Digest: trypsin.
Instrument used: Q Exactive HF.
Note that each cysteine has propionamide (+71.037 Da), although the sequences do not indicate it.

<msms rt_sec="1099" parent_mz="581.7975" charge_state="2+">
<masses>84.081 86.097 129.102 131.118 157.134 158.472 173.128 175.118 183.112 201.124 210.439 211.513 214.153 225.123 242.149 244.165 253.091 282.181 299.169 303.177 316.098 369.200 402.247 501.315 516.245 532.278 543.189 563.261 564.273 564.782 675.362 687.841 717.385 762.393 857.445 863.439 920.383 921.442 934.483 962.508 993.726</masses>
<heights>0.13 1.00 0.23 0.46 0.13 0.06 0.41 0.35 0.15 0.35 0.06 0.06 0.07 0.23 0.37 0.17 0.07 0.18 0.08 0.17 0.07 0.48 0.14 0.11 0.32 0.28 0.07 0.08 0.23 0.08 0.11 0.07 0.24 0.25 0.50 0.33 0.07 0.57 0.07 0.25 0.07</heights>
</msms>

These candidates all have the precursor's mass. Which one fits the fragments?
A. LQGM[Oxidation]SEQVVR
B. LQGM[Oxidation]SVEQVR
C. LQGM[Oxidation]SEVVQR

Option C. b and y ions matched: 6 for A, 6 for B and 8 for C.

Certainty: very strong
Labelled peaks:
ion	m/z
y1 +R	175.118
y2 +Q	303.177
y3 +V	402.247
y4 +V	501.315
y6 +SE	717.385
y8 +GM[Oxidation]	921.442
b2 +LQ	242.149
b3 +G	299.169
y8-CH4SO	857.445
y9-H2O^2	516.245
b2-NH3	225.123
a2	214.153
immonium L/I	86.097